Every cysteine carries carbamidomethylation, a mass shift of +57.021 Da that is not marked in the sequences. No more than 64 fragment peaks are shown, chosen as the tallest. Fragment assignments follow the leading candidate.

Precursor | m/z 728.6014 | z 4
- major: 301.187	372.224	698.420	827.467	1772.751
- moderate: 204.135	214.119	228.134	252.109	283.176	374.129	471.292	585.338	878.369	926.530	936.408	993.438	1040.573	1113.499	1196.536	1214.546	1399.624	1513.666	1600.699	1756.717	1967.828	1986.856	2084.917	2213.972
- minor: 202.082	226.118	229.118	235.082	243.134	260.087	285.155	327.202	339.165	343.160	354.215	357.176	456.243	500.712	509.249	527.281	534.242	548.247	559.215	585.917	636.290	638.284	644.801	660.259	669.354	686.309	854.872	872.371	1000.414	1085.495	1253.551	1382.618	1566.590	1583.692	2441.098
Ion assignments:
301.19: y3
1772.75: b16
827.47: y8
372.22: y4
698.42: y7
1040.57: y10
1113.50: b9
1214.55: b10
1399.62: b12
585.34: y6
926.53: y9
1513.67: b13
2213.97: b20
252.11: b2
993.44: b18^2+
204.14: y2
214.12: int(VN)
1196.54: b10-H2O
1967.83: b18-H2O
2084.92: b19
878.37: b16-NH3^2+
283.18: y3-H2O
936.41: b17^2+
1600.70: b14
374.13: int(NSGD)
228.13: int(IN)
471.29: y5
534.24: b14^3+
509.25: b4
1000.41: b8
260.09: int(SGD)
456.24: int(NVEI)
1583.69: b14-NH3
235.08: b2-NH3
343.16: int(NVE)
500.71: b8^2+
327.20: int(INV)
339.17: int(EIN-H2O)
202.08: int(NS)
285.16: int(NVA)
354.22: y4-H2O
229.12: int(VE)
638.28: b5
2441.10: b22
1253.55: b11-H2O
548.25: b9-H2O^2+
636.29: b11^2+
357.18: int(EIN)
243.13: int(EI)
226.12: int(APG)
Match: NHKEEM[+15.9949]SQLTGQNSGDVNVEINVAPGK
Assignment confidence: 99%
PTMs: oxidation on M6
Theoretical neutral mass: 2910.3778 Da
Intensity explained: 91%
Bonds covered: 20 of 26
From protein: Keratin, type I cytoskeletal 9 (KRT9, P35527)
Position in protein: 291-317
Organism: Homo sapiens
Neutral mass: 2910.376 Da

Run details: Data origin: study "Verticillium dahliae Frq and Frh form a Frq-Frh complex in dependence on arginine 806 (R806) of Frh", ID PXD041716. Material from Verticillium dahliae JR2 was analysed. Recorded for this sample: strain: JR2; material: mycelium; medium: simulated xylem medium; time: 2 days; extract: GFP pull-down eluate. The digest was prepared with trypsin. Spectra were acquired on Q Exactive HF. Peaks come from MaxQuant's processed lists, in which most multiply charged fragments are given as 1+.